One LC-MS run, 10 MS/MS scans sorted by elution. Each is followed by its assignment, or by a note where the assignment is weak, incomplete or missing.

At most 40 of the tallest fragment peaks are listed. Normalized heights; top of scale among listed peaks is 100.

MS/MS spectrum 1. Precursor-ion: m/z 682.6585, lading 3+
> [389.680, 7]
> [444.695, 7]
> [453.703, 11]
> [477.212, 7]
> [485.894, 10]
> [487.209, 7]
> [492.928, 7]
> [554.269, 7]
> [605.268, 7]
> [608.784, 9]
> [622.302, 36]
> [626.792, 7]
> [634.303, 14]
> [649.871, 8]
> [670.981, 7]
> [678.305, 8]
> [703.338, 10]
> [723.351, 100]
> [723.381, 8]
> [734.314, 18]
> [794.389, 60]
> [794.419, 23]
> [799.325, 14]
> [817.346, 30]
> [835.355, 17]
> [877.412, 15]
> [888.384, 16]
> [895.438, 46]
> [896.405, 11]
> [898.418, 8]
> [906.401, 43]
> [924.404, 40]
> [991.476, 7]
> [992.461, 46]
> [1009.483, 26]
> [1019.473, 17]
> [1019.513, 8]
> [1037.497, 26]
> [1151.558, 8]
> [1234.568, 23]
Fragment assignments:
622.302 y6
723.351 y7
794.389 y8
895.438 y9
1009.483 y10
924.404 b9
1037.497 b10
626.792 b12++
605.268 y6-NH3
991.476 y10-H2O
992.461 y10-NH3
734.314 b7-H2O
835.355 b8-H2O
906.401 b9-H2O
453.703 b9-H2O++
1019.473 b10-H2O
1234.568 b12-H2O
896.405 a9
Rank 1: EPGTHETTAINTATTDTGTK (90%)
Modifications: none | Calculated mass: 2044.9549 Da | Error: -0.6 ppm | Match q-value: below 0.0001 | Observed mass: 2044.954 Da

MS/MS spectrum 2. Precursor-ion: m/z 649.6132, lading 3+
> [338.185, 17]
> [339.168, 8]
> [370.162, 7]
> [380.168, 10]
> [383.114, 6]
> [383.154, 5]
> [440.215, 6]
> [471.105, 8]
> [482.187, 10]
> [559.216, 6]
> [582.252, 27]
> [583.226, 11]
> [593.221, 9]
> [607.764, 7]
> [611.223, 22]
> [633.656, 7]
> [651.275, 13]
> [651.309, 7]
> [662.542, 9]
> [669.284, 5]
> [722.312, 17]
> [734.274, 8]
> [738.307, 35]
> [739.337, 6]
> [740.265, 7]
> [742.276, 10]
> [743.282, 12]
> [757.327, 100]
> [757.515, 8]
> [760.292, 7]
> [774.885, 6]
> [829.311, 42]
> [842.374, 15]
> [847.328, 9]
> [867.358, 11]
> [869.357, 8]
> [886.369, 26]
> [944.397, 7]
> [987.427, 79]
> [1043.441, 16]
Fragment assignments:
757.327 y6
886.369 y7
987.427 y8
760.292 b6
847.328 b7
370.162 y6-H2O++
869.357 y7-NH3
338.185 b3-H2O
339.168 b3-NH3
582.252 b5-H2O
583.226 b5-NH3
742.276 b6-H2O
829.311 b7-H2O
1043.441 b9-H2O
611.223 int PC[Carbamidomethyl]DHT
Rank 1: QLNEDC[Carbamidomethyl]SLTEPC[Carbamidomethyl]DHTK (90%)
Modifications: carbamidomethylation on C6 and carbamidomethylation on C12 | Calculated mass: 1945.8146 Da | Error: +1.6 ppm | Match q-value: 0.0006 | Observed mass: 1945.818 Da

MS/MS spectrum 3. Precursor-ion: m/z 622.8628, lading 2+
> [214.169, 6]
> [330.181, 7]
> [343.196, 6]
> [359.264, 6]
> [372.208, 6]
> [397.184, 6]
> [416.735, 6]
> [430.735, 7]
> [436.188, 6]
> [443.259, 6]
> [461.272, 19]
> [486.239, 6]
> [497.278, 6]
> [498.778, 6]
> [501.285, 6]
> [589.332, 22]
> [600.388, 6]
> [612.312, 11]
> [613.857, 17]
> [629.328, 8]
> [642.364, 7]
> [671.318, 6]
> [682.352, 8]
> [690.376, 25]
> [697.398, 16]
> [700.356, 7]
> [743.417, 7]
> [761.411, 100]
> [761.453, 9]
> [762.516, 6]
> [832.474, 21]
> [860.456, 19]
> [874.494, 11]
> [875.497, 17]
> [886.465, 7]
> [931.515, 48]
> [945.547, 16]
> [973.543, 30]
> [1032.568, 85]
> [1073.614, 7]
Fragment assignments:
461.272 y5
589.332 y6
690.376 y7
761.411 y8
874.494 y9
931.515 y10
1032.568 y11
443.259 y5-H2O
372.208 y8-H2O++
613.857 parent-H2O++
343.196 int TGIA
Rank 1: VLTGIATQGAVSK (99%)
Modifications: none | Calculated mass: 1243.7136 Da | Error: -2.1 ppm | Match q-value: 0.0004 | Observed mass: 1243.711 Da

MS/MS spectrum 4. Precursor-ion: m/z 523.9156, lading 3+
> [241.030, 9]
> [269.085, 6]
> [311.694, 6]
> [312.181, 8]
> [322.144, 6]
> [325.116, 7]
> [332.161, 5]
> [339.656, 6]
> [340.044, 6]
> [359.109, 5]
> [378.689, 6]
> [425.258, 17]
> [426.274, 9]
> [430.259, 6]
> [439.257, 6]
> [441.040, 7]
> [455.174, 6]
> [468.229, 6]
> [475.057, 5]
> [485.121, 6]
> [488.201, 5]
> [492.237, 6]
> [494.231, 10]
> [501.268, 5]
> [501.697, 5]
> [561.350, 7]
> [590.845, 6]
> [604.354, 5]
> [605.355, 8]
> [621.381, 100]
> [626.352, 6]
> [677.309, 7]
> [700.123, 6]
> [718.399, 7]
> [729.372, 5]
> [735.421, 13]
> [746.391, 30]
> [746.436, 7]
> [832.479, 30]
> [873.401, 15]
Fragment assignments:
312.181 y2
425.258 y3
621.381 y5
735.421 y6
832.479 y7
604.354 y5-NH3
718.399 y6-NH3
Rank 1: EDGSFSDPNPVIHR (90%)
Modifications: none | Calculated mass: 1568.7219 Da | Error: +1.9 ppm | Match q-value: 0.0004 | Observed mass: 1568.725 Da

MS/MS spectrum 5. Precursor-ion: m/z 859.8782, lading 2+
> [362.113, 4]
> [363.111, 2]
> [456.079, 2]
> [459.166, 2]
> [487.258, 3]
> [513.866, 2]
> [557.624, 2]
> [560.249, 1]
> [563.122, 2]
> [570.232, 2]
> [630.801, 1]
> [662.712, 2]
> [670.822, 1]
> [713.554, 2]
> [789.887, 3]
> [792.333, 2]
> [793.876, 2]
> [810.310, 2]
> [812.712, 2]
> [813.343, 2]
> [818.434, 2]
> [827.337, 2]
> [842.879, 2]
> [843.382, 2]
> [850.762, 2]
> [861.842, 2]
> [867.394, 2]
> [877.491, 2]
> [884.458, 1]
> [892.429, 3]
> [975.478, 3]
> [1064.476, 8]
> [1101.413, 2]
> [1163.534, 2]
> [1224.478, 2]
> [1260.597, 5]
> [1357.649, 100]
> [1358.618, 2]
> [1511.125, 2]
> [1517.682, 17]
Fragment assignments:
487.258 y4
892.429 y8
1064.476 y10
1163.534 y11
1260.597 y12
630.801 y12++
1357.649 y13
1517.682 y14
362.113 b3
459.166 b4
827.337 b8
810.310 b8-NH3
Rank 1: NSC[Carbamidomethyl]PPVGDSFGNPTNR (90%)
Modifications: carbamidomethylation on C3 | Calculated mass: 1717.7478 Da | Error: -3.5 ppm | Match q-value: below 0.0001 | Observed mass: 1717.742 Da

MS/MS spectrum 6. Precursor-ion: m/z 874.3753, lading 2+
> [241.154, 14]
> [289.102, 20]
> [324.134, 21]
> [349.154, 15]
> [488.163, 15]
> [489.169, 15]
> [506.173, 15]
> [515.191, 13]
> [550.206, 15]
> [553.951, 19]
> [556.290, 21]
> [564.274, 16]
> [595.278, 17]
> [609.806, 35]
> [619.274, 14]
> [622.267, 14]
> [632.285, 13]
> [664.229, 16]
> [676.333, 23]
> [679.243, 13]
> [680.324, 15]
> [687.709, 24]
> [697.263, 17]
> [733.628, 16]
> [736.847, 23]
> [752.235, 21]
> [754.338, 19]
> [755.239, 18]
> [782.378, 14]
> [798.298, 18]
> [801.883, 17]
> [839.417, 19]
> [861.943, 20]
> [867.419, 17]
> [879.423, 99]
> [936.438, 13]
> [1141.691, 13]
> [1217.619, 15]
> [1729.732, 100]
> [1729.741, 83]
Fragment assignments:
782.378 y6
879.423 y7
289.102 b2
506.173 b4-NH3
752.235 b6-H2O
Rank 1: QC[Carbamidomethyl]FSSC[Carbamidomethyl]VPDLSEYR (60%)
Observed mass: 1746.736 Da

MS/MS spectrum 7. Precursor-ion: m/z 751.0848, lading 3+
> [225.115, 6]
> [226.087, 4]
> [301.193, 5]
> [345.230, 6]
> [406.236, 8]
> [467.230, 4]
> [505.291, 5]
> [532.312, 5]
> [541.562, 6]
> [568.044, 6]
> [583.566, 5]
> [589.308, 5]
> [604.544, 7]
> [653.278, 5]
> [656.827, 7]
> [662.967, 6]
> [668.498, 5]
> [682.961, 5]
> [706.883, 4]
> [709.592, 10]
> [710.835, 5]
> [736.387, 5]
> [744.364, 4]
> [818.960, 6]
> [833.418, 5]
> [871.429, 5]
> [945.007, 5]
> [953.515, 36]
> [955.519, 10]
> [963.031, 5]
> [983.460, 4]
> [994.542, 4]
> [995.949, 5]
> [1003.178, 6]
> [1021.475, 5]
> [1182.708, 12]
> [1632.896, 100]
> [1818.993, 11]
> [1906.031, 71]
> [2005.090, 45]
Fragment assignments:
505.291 y5
1182.708 y12
1632.896 y16
1818.993 y18
1906.031 y19
953.515 y19++
2005.090 y20
945.007 y19-NH3++
994.542 y20-NH3++
Rank 1: VFVSSVPESHPLTAPVVVTTGK (90%)
Modifications: none | Calculated mass: 2250.2260 Da | Error: +2.9 ppm | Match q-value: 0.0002 | Observed mass: 2250.233 Da

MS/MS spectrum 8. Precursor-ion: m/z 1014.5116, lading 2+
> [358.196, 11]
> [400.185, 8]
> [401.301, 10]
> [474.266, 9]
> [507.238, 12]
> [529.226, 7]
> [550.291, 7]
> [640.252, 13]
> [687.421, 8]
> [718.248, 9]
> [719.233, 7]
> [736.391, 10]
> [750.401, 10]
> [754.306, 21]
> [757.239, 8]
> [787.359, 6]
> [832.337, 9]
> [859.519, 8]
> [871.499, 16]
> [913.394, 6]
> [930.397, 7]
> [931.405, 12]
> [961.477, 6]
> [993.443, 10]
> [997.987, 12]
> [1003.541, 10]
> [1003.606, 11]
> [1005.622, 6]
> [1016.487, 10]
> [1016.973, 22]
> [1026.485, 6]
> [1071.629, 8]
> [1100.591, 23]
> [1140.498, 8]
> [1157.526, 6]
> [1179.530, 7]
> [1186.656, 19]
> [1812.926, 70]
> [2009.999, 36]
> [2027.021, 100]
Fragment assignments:
871.499 y9
1186.656 y12
750.401 y15++
1812.926 y18
400.185 b4
529.226 b5
913.394 b9
1026.485 b10
1157.526 b11
640.252 b6-NH3
754.306 b7-NH3
1140.498 b11-NH3
Rank 1: QSPSEQNAALMGGLAGDLLR (90%)
Modifications: none | Calculated mass: 2027.0106 Da | Error: -1.0 ppm | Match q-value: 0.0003 | Observed mass: 2027.009 Da

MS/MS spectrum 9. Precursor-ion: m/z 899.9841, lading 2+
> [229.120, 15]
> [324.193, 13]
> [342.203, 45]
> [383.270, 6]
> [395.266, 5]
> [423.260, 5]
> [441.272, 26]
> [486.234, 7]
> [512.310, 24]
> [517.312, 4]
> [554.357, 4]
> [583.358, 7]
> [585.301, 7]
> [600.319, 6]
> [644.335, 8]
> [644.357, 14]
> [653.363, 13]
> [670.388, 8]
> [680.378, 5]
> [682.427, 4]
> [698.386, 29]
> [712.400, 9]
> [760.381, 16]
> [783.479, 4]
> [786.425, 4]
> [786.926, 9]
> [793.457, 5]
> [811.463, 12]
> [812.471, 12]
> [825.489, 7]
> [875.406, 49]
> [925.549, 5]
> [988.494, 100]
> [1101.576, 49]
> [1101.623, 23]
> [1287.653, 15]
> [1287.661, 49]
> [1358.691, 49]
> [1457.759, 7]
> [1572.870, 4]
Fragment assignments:
760.381 y6
875.406 y7
988.494 y8
1101.576 y9
1287.661 y10
644.335 y10++
1358.691 y11
1457.759 y12
229.120 b2
342.203 b3
441.272 b4
512.310 b5
698.386 b6
811.463 b7
486.234 y8-NH3++
324.193 b3-H2O
423.260 b4-H2O
680.378 b6-H2O
793.457 b7-H2O
670.388 a6
783.479 a7
812.471 b7 iso1
Rank 1: EVLVAWLIDDELVER (99%)
Modifications: none | Calculated mass: 1797.9513 Da | Error: +1.3 ppm | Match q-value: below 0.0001 | Observed mass: 1797.954 Da

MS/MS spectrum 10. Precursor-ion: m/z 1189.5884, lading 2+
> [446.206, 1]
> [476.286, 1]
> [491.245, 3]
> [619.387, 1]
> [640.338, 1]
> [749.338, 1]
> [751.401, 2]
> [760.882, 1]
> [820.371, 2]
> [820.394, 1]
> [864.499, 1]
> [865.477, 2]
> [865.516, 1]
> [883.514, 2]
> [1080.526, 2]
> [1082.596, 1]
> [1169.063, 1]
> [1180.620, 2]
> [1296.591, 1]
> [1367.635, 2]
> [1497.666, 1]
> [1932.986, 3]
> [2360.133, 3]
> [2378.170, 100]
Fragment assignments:
491.245 y4
749.338 y6
820.371 y7
1080.526 y9
1296.591 y11
1367.635 y12
1932.986 y17
446.206 b4
1082.596 b10
864.499 b8-H2O
2378.170 parent
Rank 1: WASTPLLLEASEFLAEESQEK (90%)
Modifications: none | Calculated mass: 2377.1689 Da | Error: -2.8 ppm | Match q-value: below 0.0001 | Observed mass: 2377.162 Da

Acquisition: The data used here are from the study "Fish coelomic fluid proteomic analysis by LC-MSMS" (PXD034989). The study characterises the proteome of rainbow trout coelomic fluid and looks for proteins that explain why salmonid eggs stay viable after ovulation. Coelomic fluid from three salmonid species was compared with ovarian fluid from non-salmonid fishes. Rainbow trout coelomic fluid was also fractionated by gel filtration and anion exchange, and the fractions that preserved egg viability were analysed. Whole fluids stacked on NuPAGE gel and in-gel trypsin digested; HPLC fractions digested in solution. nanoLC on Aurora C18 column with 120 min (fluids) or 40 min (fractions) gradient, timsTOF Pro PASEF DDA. The peptides come from proteins digested with trypsin. The peptides were measured on timsTOF Pro.